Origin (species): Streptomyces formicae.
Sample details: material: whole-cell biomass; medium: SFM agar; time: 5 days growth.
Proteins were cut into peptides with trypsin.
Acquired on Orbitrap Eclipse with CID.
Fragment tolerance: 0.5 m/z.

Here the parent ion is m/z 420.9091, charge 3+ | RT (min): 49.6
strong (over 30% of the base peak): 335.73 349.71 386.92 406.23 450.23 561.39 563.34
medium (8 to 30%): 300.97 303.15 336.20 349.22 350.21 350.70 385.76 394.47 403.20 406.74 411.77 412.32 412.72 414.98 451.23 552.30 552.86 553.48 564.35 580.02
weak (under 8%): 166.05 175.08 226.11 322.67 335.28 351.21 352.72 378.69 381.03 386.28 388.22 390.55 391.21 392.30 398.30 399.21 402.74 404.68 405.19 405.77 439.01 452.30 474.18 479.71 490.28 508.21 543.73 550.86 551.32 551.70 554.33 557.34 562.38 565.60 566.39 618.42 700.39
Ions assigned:
- y1 +R, 175.08
- y3 +GA, 303.15
- y5 +LF, 563.34
- y6 +H, 700.39
- y7^2 +A, 386.28
- b2 +[+304.2071]-GQ, 490.28
- b3 +A, 561.39
- b4^2 +H, 349.71
- b5^2 +L, 406.23
- y4 or y8^2, 450.23
- prec-H2O^3, 414.98
- b3 isotope, 562.38
- y5 isotope, 564.35
Match: [+304.2071]-GQAHLFGAR (very strong)
Modifications: a TMTpro tag on the N-terminus; Precursor mass error: -0.4 ppm; Share of listed intensity explained: 46%; Bonds covered: 6 of 8; From protein: Mannose-1-phosphate guanylyltransferase / Phosphomannomutase (KY5_1117c, A0A291Q3S1); Observed mass: 1259.705 Da; Stretches of unproven order: G1-Q2, G7-A8